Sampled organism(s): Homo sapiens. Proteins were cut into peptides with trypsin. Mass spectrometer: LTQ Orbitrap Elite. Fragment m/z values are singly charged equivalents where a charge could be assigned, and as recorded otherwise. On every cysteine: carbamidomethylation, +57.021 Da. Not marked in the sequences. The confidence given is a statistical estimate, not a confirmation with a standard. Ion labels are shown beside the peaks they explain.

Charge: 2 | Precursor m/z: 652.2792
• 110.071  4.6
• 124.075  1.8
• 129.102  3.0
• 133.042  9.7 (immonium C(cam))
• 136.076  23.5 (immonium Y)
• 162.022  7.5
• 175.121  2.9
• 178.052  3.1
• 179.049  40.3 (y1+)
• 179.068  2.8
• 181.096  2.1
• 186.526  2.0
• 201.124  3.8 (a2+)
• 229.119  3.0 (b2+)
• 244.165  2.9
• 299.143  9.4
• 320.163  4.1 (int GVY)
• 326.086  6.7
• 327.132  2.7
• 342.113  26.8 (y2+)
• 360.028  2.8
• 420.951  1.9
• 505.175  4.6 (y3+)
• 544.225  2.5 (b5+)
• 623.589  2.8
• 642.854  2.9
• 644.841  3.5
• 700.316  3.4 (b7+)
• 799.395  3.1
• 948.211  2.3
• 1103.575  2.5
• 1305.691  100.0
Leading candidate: VEAEDVGVYYC - confident, 99%
Modified residues: only the fixed ones
Chemical formula: C57H82N12O21S
Explained intensity: 41%
Bonds covered: 6 of 10
Termini: one end was not made by the enzyme
Stretches of unproven order: V1-E2, A3-D5, V6-G7